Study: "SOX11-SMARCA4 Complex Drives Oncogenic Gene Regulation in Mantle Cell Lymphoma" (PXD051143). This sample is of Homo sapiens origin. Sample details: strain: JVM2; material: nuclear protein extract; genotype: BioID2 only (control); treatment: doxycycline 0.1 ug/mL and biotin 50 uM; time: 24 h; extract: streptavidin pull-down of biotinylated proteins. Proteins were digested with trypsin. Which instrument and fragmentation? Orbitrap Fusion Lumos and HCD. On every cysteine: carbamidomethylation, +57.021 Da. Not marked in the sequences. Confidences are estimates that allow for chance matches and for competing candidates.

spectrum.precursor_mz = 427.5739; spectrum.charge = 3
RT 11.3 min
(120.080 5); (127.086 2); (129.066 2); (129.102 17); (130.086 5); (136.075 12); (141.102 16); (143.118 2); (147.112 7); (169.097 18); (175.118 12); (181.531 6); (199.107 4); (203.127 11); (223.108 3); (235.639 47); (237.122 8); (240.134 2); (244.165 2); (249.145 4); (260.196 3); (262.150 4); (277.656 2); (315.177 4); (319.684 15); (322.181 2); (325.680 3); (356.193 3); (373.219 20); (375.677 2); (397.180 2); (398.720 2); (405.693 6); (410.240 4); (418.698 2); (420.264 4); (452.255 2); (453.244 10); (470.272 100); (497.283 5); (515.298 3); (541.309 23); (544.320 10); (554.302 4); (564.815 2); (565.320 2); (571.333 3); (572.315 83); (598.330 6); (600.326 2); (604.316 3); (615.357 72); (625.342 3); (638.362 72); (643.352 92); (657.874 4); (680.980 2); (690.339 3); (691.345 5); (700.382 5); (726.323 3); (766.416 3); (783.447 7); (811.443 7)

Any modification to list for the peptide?
No reportable modification.

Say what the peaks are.
ion	m/z
y1	175.118
y3	373.219
y4	470.272
y4++	235.639
y5	541.309
y6	638.362
y6++	319.684
y8	766.416
b3	315.177
b5	515.298
b6	572.315
b7	643.352
b7++	322.181
b9	811.443
y3-NH3	356.193
y4-NH3	453.244
y5-H2O++	262.150
b5-H2O	497.283
b5-H2O++	249.145
b6-H2O	554.302
b6-H2O++	277.656
b7-H2O	625.342
a6	544.320
a7	615.357
a9	783.447
internal-GA	129.066
internal-AP-CO	141.102
internal-AP	169.097
internal-PT	199.107
internal-APA	240.134

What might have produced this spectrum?
RGTLSGAPAPPTR
Match confidence: 0.99